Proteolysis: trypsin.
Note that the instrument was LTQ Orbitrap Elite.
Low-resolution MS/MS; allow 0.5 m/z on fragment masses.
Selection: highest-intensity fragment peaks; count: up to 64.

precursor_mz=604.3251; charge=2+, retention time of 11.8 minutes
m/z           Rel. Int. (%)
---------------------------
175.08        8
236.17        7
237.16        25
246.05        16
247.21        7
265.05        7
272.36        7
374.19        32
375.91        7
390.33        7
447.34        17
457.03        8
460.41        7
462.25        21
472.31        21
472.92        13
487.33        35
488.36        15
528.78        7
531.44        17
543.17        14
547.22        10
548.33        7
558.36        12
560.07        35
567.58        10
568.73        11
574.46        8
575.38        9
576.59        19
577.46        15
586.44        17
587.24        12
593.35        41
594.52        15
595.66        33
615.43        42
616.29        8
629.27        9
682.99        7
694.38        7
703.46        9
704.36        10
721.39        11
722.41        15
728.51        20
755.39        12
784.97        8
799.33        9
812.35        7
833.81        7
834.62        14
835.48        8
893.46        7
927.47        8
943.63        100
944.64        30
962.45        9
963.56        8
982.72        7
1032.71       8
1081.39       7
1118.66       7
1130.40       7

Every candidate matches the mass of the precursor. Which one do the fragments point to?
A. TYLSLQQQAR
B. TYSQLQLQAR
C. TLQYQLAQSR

Answer B: TYSQLQLQAR. b and y ions matched: 8 for A, 13 for B and 3 for C.

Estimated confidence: 99%
Explained peaks:
943.63 → y8+
615.43 → y5+
593.35 → b5+
487.33 → y4+
595.66 → p-H2O++
374.19 → y3+
944.64 → y8+ isotope
237.16 → a2+
462.25 → b4-H2O+
472.31 → y8++
728.51 → y6+
594.52 → b5+ isotope
488.36 → y4+ isotope
834.62 → b7+
721.39 → b6+
704.36 → b6-NH3+
575.38 → b5-H2O+
703.46 → b6-H2O+
962.45 → b8+
835.48 → b7+ isotope
175.08 → y1+
616.29 → y5+ isotope
265.05 → b2+